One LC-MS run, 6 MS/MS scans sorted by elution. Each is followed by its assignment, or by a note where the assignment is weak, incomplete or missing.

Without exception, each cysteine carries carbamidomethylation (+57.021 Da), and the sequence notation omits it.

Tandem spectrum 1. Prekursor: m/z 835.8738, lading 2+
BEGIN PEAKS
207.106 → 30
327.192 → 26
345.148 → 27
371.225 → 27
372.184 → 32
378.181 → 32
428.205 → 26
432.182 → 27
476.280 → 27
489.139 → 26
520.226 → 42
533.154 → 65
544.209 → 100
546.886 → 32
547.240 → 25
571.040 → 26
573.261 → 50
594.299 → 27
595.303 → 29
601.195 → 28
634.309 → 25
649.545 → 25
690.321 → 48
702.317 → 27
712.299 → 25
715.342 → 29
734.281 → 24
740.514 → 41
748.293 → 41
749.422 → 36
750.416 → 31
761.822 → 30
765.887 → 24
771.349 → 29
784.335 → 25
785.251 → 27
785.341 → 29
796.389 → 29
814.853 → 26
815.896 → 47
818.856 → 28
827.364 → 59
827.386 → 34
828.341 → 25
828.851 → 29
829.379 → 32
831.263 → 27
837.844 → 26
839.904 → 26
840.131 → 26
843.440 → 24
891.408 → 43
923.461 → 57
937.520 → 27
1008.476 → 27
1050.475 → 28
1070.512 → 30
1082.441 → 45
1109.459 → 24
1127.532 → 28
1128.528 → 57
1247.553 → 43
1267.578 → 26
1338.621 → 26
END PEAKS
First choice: YQDHGFSEIFANSR
Chance of being right: 0.75
Labelled peaks:
BEGIN PEAKS
207.106 → 30 (?)
327.192 → 26 (?)
345.148 → 27 (?)
371.225 → 27 (?)
372.184 → 32 (?)
378.181 → 32 (?)
428.205 → 26 (?)
432.182 → 27 (?)
476.280 → 27 (?)
489.139 → 26 (?)
520.226 → 42 (?)
533.154 → 65 (?)
544.209 → 100 (b4)
546.886 → 32 (?)
547.240 → 25 (?)
571.040 → 26 (?)
573.261 → 50 (?)
594.299 → 27 (y5)
595.303 → 29 (?)
601.195 → 28 (?)
634.309 → 25 (?)
649.545 → 25 (?)
690.321 → 48 (y12++)
702.317 → 27 (?)
712.299 → 25 (?)
715.342 → 29 (?)
734.281 → 24 (?)
740.514 → 41 (?)
748.293 → 41 (b6)
749.422 → 36 (?)
750.416 → 31 (?)
761.822 → 30 (?)
765.887 → 24 (?)
771.349 → 29 (?)
784.335 → 25 (?)
785.251 → 27 (?)
785.341 → 29 (?)
796.389 → 29 (?)
814.853 → 26 (?)
815.896 → 47 (?)
818.856 → 28 (?)
827.364 → 59 (p-NH3++)
827.386 → 34 (?)
828.341 → 25 (?)
828.851 → 29 (?)
829.379 → 32 (?)
831.263 → 27 (?)
837.844 → 26 (?)
839.904 → 26 (?)
840.131 → 26 (?)
843.440 → 24 (?)
891.408 → 43 (?)
923.461 → 57 (y8)
937.520 → 27 (?)
1008.476 → 27 (?)
1050.475 → 28 (?)
1070.512 → 30 (y9)
1082.441 → 45 (?)
1109.459 → 24 (?)
1127.532 → 28 (y10)
1128.528 → 57 (?)
1247.553 → 43 (y11-NH3)
1267.578 → 26 (?)
1338.621 → 26 (?)
END PEAKS

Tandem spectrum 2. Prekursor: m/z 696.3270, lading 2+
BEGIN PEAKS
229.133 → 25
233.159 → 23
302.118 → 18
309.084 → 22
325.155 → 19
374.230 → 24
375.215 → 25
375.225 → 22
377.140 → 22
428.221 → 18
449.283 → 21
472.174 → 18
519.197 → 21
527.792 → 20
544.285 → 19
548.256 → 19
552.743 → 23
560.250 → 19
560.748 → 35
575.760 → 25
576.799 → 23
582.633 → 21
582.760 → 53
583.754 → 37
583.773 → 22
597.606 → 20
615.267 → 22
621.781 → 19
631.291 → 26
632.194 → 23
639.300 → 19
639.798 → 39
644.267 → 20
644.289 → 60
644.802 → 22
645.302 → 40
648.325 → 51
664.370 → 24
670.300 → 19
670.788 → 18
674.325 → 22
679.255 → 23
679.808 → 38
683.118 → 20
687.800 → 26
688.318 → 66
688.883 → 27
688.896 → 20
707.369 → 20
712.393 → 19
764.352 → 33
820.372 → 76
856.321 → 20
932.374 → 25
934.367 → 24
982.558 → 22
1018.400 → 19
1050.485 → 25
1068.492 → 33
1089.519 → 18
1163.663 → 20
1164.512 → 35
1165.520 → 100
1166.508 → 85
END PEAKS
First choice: NLNT(-h2o)FGDSWEVK
Chance of being right: 0.85
Mass error: -8.8 ppm
Labelled peaks:
BEGIN PEAKS
229.133 → 25 (?)
233.159 → 23 (?)
302.118 → 18 (?)
309.084 → 22 (?)
325.155 → 19 (?)
374.230 → 24 (?)
375.215 → 25 (y3)
375.225 → 22 (?)
377.140 → 22 (?)
428.221 → 18 (?)
449.283 → 21 (?)
472.174 → 18 (?)
519.197 → 21 (?)
527.792 → 20 (?)
544.285 → 19 (?)
548.256 → 19 (?)
552.743 → 23 (?)
560.250 → 19 (?)
560.748 → 35 (?)
575.760 → 25 (?)
576.799 → 23 (?)
582.633 → 21 (?)
582.760 → 53 (y10++)
583.754 → 37 (?)
583.773 → 22 (?)
597.606 → 20 (?)
615.267 → 22 (?)
621.781 → 19 (?)
631.291 → 26 (y5-NH3)
632.194 → 23 (?)
639.300 → 19 (y11++)
639.798 → 39 (?)
644.267 → 20 (?)
644.289 → 60 (?)
644.802 → 22 (?)
645.302 → 40 (?)
648.325 → 51 (y5)
664.370 → 24 (?)
670.300 → 19 (?)
670.788 → 18 (?)
674.325 → 22 (?)
679.255 → 23 (?)
679.808 → 38 (?)
683.118 → 20 (?)
687.800 → 26 (?)
688.318 → 66 (?)
688.883 → 27 (?)
688.896 → 20 (?)
707.369 → 20 (?)
712.393 → 19 (?)
764.352 → 33 (?)
820.372 → 76 (y7)
856.321 → 20 (?)
932.374 → 25 (?)
934.367 → 24 (?)
982.558 → 22 (?)
1018.400 → 19 (?)
1050.485 → 25 (y9)
1068.492 → 33 (?)
1089.519 → 18 (?)
1163.663 → 20 (?)
1164.512 → 35 (y10)
1165.520 → 100 (?)
1166.508 → 85 (?)
END PEAKS

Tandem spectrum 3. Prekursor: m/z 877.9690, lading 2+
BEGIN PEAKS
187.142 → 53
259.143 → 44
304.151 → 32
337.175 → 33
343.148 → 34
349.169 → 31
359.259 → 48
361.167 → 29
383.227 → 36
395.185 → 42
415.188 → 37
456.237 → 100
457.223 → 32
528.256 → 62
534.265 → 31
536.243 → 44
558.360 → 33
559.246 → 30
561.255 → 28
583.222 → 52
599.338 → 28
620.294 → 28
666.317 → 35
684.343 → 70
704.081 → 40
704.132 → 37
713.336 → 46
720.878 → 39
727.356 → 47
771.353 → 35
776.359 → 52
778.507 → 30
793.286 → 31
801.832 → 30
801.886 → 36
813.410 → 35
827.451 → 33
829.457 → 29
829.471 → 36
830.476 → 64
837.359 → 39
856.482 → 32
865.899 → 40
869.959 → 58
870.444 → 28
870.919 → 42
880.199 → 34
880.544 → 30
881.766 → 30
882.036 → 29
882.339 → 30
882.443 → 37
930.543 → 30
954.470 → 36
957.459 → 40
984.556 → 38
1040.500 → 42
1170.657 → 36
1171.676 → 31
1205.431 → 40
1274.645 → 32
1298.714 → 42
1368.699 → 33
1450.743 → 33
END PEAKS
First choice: VDQIQEIVTGNPTVIK isolated at M+1
Chance of being right: 0.25
Competing matches: VDQ(deam)IQEIVTGNPTVIK [0.15]
Either deamidation, or the instrument picked a heavier isotope.
Labelled peaks, assuming the first:
BEGIN PEAKS
187.142 → 53 (?)
259.143 → 44 (?)
304.151 → 32 (?)
337.175 → 33 (?)
343.148 → 34 (?)
349.169 → 31 (?)
359.259 → 48 (y3)
361.167 → 29 (?)
383.227 → 36 (?)
395.185 → 42 (?)
415.188 → 37 (?)
456.237 → 100 (b4)
457.223 → 32 (?)
528.256 → 62 (?)
534.265 → 31 (?)
536.243 → 44 (?)
558.360 → 33 (?)
559.246 → 30 (?)
561.255 → 28 (?)
583.222 → 52 (?)
599.338 → 28 (?)
620.294 → 28 (?)
666.317 → 35 (?)
684.343 → 70 (?)
704.081 → 40 (?)
704.132 → 37 (?)
713.336 → 46 (b6)
720.878 → 39 (?)
727.356 → 47 (?)
771.353 → 35 (?)
776.359 → 52 (?)
778.507 → 30 (?)
793.286 → 31 (?)
801.832 → 30 (?)
801.886 → 36 (?)
813.410 → 35 (?)
827.451 → 33 (?)
829.457 → 29 (?)
829.471 → 36 (y8)
830.476 → 64 (y8 13C)
837.359 → 39 (?)
856.482 → 32 (?)
865.899 → 40 (?)
869.959 → 58 (?)
870.444 → 28 (?)
870.919 → 42 (?)
880.199 → 34 (?)
880.544 → 30 (?)
881.766 → 30 (?)
882.036 → 29 (?)
882.339 → 30 (?)
882.443 → 37 (?)
930.543 → 30 (?)
954.470 → 36 (?)
957.459 → 40 (?)
984.556 → 38 (?)
1040.500 → 42 (?)
1170.657 → 36 (y11)
1171.676 → 31 (?)
1205.431 → 40 (?)
1274.645 → 32 (?)
1298.714 → 42 (y12)
1368.699 → 33 (?)
1450.743 → 33 (?)
END PEAKS

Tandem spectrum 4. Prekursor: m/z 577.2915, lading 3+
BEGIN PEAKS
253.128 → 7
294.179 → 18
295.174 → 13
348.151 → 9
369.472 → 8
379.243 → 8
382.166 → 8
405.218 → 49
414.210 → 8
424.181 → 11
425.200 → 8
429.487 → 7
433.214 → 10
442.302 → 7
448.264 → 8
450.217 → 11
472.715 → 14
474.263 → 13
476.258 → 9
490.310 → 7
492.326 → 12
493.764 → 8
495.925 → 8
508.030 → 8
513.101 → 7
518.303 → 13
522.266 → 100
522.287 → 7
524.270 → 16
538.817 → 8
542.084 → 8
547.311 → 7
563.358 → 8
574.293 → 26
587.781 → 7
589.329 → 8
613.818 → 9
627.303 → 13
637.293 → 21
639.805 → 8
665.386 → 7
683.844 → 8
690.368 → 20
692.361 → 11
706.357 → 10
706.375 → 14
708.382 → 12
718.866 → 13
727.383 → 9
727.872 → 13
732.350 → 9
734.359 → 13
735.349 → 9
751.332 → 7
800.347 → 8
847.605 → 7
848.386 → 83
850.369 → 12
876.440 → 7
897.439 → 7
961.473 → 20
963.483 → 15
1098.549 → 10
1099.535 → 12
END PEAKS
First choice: no confident match

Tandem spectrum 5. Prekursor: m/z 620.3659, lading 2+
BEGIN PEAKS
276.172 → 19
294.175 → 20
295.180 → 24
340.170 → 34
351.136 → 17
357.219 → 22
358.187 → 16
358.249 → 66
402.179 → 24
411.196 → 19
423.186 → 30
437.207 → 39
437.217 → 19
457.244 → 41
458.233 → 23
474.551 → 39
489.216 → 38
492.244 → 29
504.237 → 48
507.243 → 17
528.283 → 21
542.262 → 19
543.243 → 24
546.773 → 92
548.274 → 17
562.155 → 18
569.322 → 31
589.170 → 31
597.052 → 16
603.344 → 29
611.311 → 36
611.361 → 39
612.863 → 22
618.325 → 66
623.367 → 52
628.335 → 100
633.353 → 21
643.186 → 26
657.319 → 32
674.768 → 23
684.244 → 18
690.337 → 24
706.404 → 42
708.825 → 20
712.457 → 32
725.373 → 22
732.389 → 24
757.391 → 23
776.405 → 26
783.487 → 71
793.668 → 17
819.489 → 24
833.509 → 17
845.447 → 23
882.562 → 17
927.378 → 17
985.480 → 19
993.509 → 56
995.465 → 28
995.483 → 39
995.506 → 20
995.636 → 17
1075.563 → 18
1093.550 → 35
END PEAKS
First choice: M(ox)PIVAELIPLK
Chance of being right: 0.99
Mass error: -10.9 ppm; Termini: one end was not made by the enzyme
Labelled peaks:
BEGIN PEAKS
276.172 → 19 (?)
294.175 → 20 (?)
295.180 → 24 (?)
340.170 → 34 (b3-H2O)
351.136 → 17 (?)
357.219 → 22 (?)
358.187 → 16 (?)
358.249 → 66 (?)
402.179 → 24 (?)
411.196 → 19 (?)
423.186 → 30 (?)
437.207 → 39 (?)
437.217 → 19 (?)
457.244 → 41 (b4)
458.233 → 23 (?)
474.551 → 39 (?)
489.216 → 38 (?)
492.244 → 29 (?)
504.237 → 48 (?)
507.243 → 17 (?)
528.283 → 21 (b5)
542.262 → 19 (?)
543.243 → 24 (?)
546.773 → 92 (?)
548.274 → 17 (?)
562.155 → 18 (?)
569.322 → 31 (?)
589.170 → 31 (?)
597.052 → 16 (?)
603.344 → 29 (?)
611.311 → 36 (?)
611.361 → 39 (p-H2O++)
612.863 → 22 (?)
618.325 → 66 (?)
623.367 → 52 (?)
628.335 → 100 (?)
633.353 → 21 (?)
643.186 → 26 (?)
657.319 → 32 (b6)
674.768 → 23 (?)
684.244 → 18 (?)
690.337 → 24 (?)
706.404 → 42 (b7-CH4SO)
708.825 → 20 (?)
712.457 → 32 (y6)
725.373 → 22 (?)
732.389 → 24 (?)
757.391 → 23 (?)
776.405 → 26 (?)
783.487 → 71 (y7)
793.668 → 17 (?)
819.489 → 24 (b8-CH4SO)
833.509 → 17 (?)
845.447 → 23 (?)
882.562 → 17 (y8)
927.378 → 17 (?)
985.480 → 19 (?)
993.509 → 56 (?)
995.465 → 28 (?)
995.483 → 39 (?)
995.506 → 20 (?)
995.636 → 17 (y9)
1075.563 → 18 (?)
1093.550 → 35 (?)
END PEAKS

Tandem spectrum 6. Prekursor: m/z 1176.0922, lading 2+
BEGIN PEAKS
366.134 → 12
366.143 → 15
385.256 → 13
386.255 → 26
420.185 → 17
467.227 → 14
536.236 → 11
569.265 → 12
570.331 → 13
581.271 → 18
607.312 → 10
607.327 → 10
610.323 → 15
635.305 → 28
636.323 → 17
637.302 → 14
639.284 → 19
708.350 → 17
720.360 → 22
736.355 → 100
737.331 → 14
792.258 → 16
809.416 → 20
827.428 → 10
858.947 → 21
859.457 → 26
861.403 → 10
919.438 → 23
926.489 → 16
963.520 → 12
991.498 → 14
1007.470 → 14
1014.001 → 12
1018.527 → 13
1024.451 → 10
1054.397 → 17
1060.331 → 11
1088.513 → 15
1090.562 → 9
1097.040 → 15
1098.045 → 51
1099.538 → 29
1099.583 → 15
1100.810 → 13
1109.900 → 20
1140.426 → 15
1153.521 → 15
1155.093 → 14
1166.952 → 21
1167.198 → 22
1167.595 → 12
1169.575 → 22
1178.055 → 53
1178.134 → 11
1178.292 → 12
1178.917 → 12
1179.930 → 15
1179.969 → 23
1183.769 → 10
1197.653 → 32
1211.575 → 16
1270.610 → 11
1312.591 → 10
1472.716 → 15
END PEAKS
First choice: GVPAFYTPTGYGTLVQEGGAPIR
Chance of being right: 0.99
Mass error: -11.0 ppm; Termini: one end was not made by the enzyme
Labelled peaks:
BEGIN PEAKS
366.134 → 12 (?)
366.143 → 15 (?)
385.256 → 13 (y3)
386.255 → 26 (?)
420.185 → 17 (?)
467.227 → 14 (?)
536.236 → 11 (?)
569.265 → 12 (?)
570.331 → 13 (y6)
581.271 → 18 (?)
607.312 → 10 (?)
607.327 → 10 (?)
610.323 → 15 (?)
635.305 → 28 (b6)
636.323 → 17 (?)
637.302 → 14 (?)
639.284 → 19 (?)
708.350 → 17 (?)
720.360 → 22 (?)
736.355 → 100 (b7)
737.331 → 14 (?)
792.258 → 16 (?)
809.416 → 20 (y8-H2O)
827.428 → 10 (y8)
858.947 → 21 (y17++)
859.457 → 26 (?)
861.403 → 10 (?)
919.438 → 23 (?)
926.489 → 16 (y9)
963.520 → 12 (?)
991.498 → 14 (b10)
1007.470 → 14 (?)
1014.001 → 12 (y19++)
1018.527 → 13 (?)
1024.451 → 10 (?)
1054.397 → 17 (?)
1060.331 → 11 (?)
1088.513 → 15 (?)
1090.562 → 9 (?)
1097.040 → 15 (?)
1098.045 → 51 (y21++)
1099.538 → 29 (?)
1099.583 → 15 (?)
1100.810 → 13 (?)
1109.900 → 20 (?)
1140.426 → 15 (?)
1153.521 → 15 (?)
1155.093 → 14 (?)
1166.952 → 21 (?)
1167.198 → 22 (?)
1167.595 → 12 (p-NH3++)
1169.575 → 22 (?)
1178.055 → 53 (?)
1178.134 → 11 (?)
1178.292 → 12 (?)
1178.917 → 12 (?)
1179.930 → 15 (?)
1179.969 → 23 (?)
1183.769 → 10 (?)
1197.653 → 32 (y12)
1211.575 → 16 (b12)
1270.610 → 11 (?)
1312.591 → 10 (b13)
1472.716 → 15 (?)
END PEAKS

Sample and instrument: Cleaved with trypsin. Acquisition instrument: timsTOF Pro.